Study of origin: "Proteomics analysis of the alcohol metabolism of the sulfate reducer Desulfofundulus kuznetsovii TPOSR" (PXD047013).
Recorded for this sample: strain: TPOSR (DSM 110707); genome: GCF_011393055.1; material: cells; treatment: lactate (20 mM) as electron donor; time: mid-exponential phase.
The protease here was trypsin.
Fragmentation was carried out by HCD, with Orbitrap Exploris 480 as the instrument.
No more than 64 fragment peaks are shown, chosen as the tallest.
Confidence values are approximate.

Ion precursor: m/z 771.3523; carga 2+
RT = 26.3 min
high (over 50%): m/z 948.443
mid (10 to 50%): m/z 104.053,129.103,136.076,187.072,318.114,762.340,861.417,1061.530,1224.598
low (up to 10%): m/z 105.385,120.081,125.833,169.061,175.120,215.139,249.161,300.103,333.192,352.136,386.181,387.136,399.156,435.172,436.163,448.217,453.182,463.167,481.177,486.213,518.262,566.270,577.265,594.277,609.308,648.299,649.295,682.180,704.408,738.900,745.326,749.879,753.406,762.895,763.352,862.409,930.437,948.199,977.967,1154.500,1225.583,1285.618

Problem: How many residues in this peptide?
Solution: Length: 14 residues.

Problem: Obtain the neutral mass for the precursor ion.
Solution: 1540.690 Da, i.e. (m/z − 1.00728) × 2.

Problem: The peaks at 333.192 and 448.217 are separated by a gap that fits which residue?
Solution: The spacing comes out at 115.025. That corresponds to aspartate (D), residue mass 115.027.

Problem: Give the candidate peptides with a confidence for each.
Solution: EGMYISVNAEDASR
Probability: 99%
Other possibilities: none

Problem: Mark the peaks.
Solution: 175.120 (y1+) | 333.192 (y3+) | 448.217 (y4+) | 577.265 (y5+) | 648.299 (y6+) | 762.340 (y7+) | 861.417 (y8+) | 948.443 (y9+) | 1061.530 (y10+) | 1224.598 (y11+) | 187.072 (b2+) | 318.114 (b3+) | 481.177 (b4+) | 745.326 (y7-NH3+) | 930.437 (y9-H2O+) | 169.061 (b2-H2O+) | 300.103 (b3-H2O+) | 463.167 (b4-H2O+) | 453.182 (a4+) | 352.136 (internal-GMY) | 104.053 (imm. M) | 136.076 (imm. Y)

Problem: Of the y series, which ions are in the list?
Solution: y1, y3, y4, y5, y6, y7, y8, y9, y10 and y11.

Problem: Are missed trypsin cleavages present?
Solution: Missed sites: 0.